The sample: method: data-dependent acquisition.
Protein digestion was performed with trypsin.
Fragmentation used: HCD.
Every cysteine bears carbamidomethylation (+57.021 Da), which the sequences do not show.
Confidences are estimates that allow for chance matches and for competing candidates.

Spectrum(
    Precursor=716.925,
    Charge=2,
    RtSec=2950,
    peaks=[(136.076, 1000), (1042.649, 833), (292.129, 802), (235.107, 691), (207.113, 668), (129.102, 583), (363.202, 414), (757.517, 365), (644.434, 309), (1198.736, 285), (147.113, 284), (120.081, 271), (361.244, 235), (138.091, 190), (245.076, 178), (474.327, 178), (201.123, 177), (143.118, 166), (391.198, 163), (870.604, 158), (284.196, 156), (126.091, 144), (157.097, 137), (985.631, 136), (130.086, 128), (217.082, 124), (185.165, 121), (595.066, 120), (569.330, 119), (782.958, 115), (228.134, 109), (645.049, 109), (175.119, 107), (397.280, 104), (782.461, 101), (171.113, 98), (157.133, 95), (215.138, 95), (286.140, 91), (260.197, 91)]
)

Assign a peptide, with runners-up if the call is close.
YAGVGDIIK(ac)ITIK
Assignment confidence: 0.90
Lower-ranked matches: none found

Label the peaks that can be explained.
y1 at 147.113, y2 at 260.197, y3 at 361.244, y4 at 474.327, y5 at 644.434, y6 at 757.517, y7 at 870.604, y8 at 985.631, y9 at 1042.649, y11 at 1198.736, b2 at 235.107, b3 at 292.129, b4 at 391.198, y1-H2O at 129.102, y1-NH3 at 130.086, a2 at 207.113, a4 at 363.202, GV internal at 157.097, IT internal at 215.138, AGV internal at 228.134, IK(ac) internal at 284.196, GDI internal at 286.140, IIK(ac) internal at 397.280, K(ac)-NH3 immonium at 126.091, Y immonium at 136.076, K(ac) immonium at 143.118

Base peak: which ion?
What appears at m/z 136.076 is Y immonium, namely the immonium ion of tyrosine.

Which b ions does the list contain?
b2, b3 and b4.

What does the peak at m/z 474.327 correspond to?
It is y4 at m/z 474.327: the last 4 residues (ITIK), charge 1+.

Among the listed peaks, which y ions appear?
y1, y2, y3, y4, y5, y6, y7, y8, y9 and y11.